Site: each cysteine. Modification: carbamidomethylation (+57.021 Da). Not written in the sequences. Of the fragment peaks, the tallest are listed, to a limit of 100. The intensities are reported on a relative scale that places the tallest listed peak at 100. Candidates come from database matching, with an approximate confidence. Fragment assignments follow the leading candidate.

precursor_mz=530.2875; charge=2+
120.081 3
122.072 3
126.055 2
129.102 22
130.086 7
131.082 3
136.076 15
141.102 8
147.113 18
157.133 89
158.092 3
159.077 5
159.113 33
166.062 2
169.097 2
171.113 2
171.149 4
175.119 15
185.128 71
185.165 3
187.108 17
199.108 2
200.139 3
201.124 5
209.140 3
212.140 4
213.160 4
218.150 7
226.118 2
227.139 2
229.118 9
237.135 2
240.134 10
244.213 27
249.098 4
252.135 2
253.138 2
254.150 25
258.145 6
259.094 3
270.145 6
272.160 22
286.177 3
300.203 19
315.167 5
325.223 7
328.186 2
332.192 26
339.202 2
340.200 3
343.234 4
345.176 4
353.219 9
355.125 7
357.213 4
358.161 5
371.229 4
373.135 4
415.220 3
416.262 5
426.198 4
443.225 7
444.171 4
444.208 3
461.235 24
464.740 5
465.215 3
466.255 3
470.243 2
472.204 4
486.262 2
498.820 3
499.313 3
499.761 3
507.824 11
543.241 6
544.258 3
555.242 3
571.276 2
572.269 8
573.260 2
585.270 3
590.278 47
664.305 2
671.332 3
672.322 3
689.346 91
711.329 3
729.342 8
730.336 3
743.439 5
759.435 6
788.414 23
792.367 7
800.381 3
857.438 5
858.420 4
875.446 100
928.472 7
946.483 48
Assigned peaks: y1-H2O 129.102, y1-NH3 130.086, internal AS-CO 131.082, y1 147.113, a2 157.133, internal AS 159.077, internal SV-CO 159.113, internal SV-H2O 169.097, b2 185.128, internal SV 187.108, y2-H2O 200.139, y2-NH3 201.124, y2 218.150, internal VE 229.118, internal ASV-H2O 240.134, b3-H2O 254.150, internal ASV 258.145, internal EE 259.094, b3 272.160, internal SVV 286.177, y3-NH3 315.167, internal VVE 328.186, y3 332.192, a4 343.234, y6++ 345.176, b4-H2O 353.219, internal EEN-H2O 355.125, internal ASVV 357.213, internal VEE 358.161, b4 371.229, internal EEN 373.135, internal SVVE 415.220, y4-H2O 443.225, internal EENA 444.171, y4-NH3 444.208, y4 461.235, y9-H2O++ 464.740, internal VEEN 472.204, y5-H2O 572.269, y5 590.278, y6-H2O 671.332, y6-NH3 672.322, y6 689.346, y7 788.414, y8-H2O 857.438, y8-NH3 858.420, y8 875.446, y9-H2O 928.472, y9 946.483
Putative IDs:
1. IASVVEENAK (high, 99%)
PTMs: none | Calculated mass: 1058.5608 Da | Mass error: -0.3 ppm | Matched intensity: 77% | Bond coverage: 9 of 9 | Protein: Rhodanese domain-containing protein (EHI_181530, C4M8R5) | Position in protein: 430-439

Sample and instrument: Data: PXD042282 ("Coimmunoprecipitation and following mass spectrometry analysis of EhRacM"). The sample derives from Entamoeba histolytica HM-1:IMSS. Experimental condition: strain: HM-1:IMSS; material: trophozoites; genotype: empty vector (pEhEx-HA mock); treatment: DSP crosslinking; medium: BIS medium; extract: anti-HA co-immunoprecipitation eluate. enzyme=trypsin. Instrument = Orbitrap Fusion Lumos.